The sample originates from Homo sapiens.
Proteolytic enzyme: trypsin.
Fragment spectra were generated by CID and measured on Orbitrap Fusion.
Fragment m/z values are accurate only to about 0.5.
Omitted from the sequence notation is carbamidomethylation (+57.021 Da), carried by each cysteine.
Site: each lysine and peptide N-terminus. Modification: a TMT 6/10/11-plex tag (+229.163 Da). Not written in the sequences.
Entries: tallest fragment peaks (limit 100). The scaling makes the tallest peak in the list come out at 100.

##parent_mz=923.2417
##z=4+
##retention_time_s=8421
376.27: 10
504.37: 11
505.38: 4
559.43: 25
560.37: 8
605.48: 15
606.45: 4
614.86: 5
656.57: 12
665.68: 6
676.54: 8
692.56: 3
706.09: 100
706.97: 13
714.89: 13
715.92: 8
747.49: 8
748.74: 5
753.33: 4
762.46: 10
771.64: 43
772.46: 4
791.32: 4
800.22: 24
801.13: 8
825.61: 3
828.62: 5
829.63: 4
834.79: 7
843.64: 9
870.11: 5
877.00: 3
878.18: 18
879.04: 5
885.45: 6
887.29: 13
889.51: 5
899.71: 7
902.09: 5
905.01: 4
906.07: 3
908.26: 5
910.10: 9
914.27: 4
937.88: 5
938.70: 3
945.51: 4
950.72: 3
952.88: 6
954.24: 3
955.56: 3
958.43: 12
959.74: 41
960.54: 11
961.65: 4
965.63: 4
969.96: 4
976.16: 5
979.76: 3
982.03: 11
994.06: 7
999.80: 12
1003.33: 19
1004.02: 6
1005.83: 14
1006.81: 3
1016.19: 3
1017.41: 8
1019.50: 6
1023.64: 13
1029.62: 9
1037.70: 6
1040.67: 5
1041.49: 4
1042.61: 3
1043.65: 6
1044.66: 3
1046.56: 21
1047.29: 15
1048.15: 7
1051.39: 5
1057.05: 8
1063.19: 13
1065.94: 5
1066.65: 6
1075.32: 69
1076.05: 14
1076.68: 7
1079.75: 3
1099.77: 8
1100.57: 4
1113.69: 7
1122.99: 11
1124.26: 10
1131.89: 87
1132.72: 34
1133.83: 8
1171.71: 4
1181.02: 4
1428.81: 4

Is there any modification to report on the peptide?
Nope.

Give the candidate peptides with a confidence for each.
MVVPTQSAQGTVIGSSPQMSGMAALAAAAAATQK
How sure: confident
Other possibilities: none close

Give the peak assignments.
m/z 376.27: y1
m/z 504.37: y2
m/z 505.38: y2 13C
m/z 559.43: b3
m/z 560.37: b3 13C
m/z 605.48: y3
m/z 606.45: y3 13C
m/z 656.57: b4
m/z 676.54: y4
m/z 747.49: y5
m/z 771.64: b13++
m/z 800.22: b14++
m/z 843.64: b15++
m/z 889.51: y7
m/z 955.56: b7-NH3
m/z 959.74: y18++
m/z 999.80: b18++
m/z 1003.33: y19++
m/z 1043.65: b8
m/z 1044.66: b8 13C
m/z 1046.56: y20++
m/z 1075.32: y21++
m/z 1131.89: y22++
m/z 1171.71: b9
m/z 1428.81: b12

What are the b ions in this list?
b3, b4, b8, b9, b12, b13, b14, b15 and b18.